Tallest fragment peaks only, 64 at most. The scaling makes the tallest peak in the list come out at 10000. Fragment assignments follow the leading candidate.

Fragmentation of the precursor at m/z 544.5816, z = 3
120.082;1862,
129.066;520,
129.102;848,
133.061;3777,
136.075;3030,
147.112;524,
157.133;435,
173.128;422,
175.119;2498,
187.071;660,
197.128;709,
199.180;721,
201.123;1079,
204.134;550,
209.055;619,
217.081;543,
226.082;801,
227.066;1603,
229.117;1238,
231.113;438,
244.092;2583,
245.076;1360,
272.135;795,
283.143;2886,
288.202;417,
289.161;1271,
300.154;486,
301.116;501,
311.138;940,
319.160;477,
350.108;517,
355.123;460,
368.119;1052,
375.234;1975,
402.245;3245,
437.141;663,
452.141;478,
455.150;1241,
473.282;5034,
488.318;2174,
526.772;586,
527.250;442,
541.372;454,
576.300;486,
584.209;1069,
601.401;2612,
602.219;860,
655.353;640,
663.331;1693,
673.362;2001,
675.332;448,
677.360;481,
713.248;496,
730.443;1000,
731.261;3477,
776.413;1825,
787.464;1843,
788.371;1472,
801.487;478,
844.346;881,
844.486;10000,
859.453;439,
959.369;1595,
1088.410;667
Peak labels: {"y1": 175.119, "y2": 289.161, "y3": 402.245, "y4": 473.282, "y6": 673.362, "b3": 368.119, "b4": 455.150, "b5": 602.219, "b6": 731.261, "b7": 844.346, "b8": 959.369, "b9": 1088.410, "y2-NH3": 272.135, "y6-H2O": 655.353, "b3-H2O": 350.108, "b4-H2O": 437.141, "b5-H2O": 584.209, "b6-H2O": 713.248, "imm F": 120.082}
Rank 1: DDHSFELDEAALNR, probability 99%
Modified residues: none
Precursor mass error: +0.4 ppm
Explained intensity: 34%
Bonds covered: 11 of 13
Organism: Mus musculus
Order taken from the database: D1-H3

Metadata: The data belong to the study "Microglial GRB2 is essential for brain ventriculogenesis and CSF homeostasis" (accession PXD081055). Origin (species): Mus musculus. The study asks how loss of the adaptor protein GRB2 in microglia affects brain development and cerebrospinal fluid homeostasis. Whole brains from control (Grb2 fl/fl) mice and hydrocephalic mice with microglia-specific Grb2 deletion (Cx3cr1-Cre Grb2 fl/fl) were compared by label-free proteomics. Experimental condition: material: whole brain; genotype: wild type (Grb2 fl/fl control). Enzymatic digestion was performed using trypsin. MS/MS on Q Exactive Plus, fragmentation by HCD.